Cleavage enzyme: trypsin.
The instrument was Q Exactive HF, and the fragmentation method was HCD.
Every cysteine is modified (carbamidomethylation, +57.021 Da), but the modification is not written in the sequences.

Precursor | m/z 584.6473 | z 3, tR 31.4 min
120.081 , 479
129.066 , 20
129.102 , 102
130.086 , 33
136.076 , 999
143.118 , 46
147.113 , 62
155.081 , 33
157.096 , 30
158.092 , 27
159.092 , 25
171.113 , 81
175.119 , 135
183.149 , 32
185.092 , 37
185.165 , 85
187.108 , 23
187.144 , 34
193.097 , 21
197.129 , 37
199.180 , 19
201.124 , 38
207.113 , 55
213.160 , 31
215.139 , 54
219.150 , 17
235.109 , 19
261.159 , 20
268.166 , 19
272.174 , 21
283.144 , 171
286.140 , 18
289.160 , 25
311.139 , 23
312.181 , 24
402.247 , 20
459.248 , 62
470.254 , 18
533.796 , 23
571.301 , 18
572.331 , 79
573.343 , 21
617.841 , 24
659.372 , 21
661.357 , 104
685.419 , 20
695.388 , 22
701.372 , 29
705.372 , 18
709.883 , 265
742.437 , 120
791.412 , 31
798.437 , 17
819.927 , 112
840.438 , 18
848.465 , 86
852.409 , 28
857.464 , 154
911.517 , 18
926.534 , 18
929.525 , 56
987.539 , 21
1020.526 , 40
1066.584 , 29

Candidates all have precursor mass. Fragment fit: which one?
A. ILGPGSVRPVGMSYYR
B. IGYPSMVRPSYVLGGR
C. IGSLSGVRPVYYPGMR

B

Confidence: 0.99
Identified fragments:
  136.076 imm. Y
  143.118 a2
  157.096 int PS-CO
  158.092 y1-NH3
  171.113 b2
  175.119 y1
  185.092 int PS
  185.165 int VL-CO
  213.160 int VL
  289.160 y3
  402.247 y4
  571.301 int PSMVR
  617.841 y11²⁺
  661.357 y12²⁺
  701.372 y13-NH3²⁺
  709.883 y13²⁺
  791.412 y14²⁺
  819.927 y15²⁺
  848.465 y8
  987.539 y9-NH3
Probable co-eluting peptide: FYDGLIFHR/2 at m/z 584.30, with b2 311.139, y2 312.181, y3 459.248, y4 572.331, y5 685.419, y6 742.437, y7 857.464, y8 1020.526